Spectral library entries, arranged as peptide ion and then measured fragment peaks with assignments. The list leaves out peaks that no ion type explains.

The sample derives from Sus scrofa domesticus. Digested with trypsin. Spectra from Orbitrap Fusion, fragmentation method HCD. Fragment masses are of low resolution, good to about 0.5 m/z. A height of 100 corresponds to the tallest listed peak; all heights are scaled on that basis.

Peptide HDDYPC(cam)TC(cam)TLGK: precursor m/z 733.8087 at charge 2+
129.1 [42] = y1-H2O+
136.1 [18] = immonium Y
147.1 [38] = y1+
186.1 [38] = y2-H2O+
204.2 [99] = y2+
235.1 [23] = b2-H2O+
253.1 [100] = b2+
317.2 [23] = y3+
350.0 [36] = b3-H2O+
368.1 [69] = b3+
418.2 [26] = y4+
503.1 [32] = a4+
531.1 [79] = b4+
532.1 [12] = b4+ M+1
578.4 [26] = y5+
679.4 [18] = y6+
724.9 [14] = parent-H2O++
788.4 [19] = b6+
871.3 [17] = b7-H2O+
889.4 [13] = b7+
936.4 [85] = y8+
937.5 [42] = y8+ M+1
1099.6 [16] = y9+
1132.3 [14] = b9-H2O+
1150.5 [14] = b9+
1214.5 [25] = y10+
1215.5 [14] = y10+ M+1
1329.7 [22] = y11+
1330.6 [22] = y11+ M+1
Probability: 0.99

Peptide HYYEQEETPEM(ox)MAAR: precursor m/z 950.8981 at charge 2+
136.1 [9] = immonium Y
175.1 [14] = y1+
273.2 [87] = a2+
299.2 [9] = y3-H2O+
301.1 [100] = b2+
317.2 [11] = y3+
446.2 [36] = b3-H2O+
464.2 [13] = b3+
591.2 [8] = y10++
593.2 [10] = b4+
721.2 [8] = b5+
792.9 [7] = b12++
821.4 [25] = y7+
850.5 [16] = b6+
922.5 [7] = y8+
1051.5 [8] = y9+
1052.4 [9] = a8+
1080.6 [10] = b8+
1437.6 [16] = y12+
1600.7 [11] = y13+
Probability: 0.90
Lower-ranked matches: HYYEQEETPEMM(ox)AAR | 0.05

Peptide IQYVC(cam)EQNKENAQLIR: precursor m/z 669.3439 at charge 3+
136.1 [73] = immonium Y
175.0 [52] = y1+
225.1 [38] = b2-NH3+
242.1 [81] = b2+
288.2 [15] = y2+
401.2 [28] = y3+
405.2 [17] = b3+
486.5 [12] = y8++
529.3 [18] = y4+
600.4 [23] = y5+
714.4 [41] = y6+
715.5 [20] = y6+ M+1
752.0 [76] = y12++
801.6 [43] = y13++
843.5 [61] = y7+
844.5 [22] = y7+ M+1
883.1 [100] = y14++
971.6 [28] = y8+
972.5 [15] = y8+ M+1
1085.6 [28] = y9+
1086.6 [14] = y9+ M+1
1196.6 [11] = y10-NH3+
1213.7 [20] = y10+
1214.6 [12] = y10+ M+1
1342.8 [14] = y11+
1502.7 [15] = y12+
Probability: 0.99

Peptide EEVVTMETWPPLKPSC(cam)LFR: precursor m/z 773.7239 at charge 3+
259.1 [50] = b2+
340.2 [17] = b3-H2O+
358.2 [18] = b3+
540.4 [6] = b5-H2O+
559.7 [14] = y9++
608.2 [100] = y10++
779.7 [37] = y6+
780.6 [14] = y6+ M+1
816.0 [9] = y13++
881.9 [10] = y14++
907.8 [5] = y7+
981.8 [6] = y16++
1117.9 [23] = y9+
1119.0 [18] = y9+ M+1
1215.0 [75] = y10+
1216.1 [43] = y10+ M+1
Probability: 0.99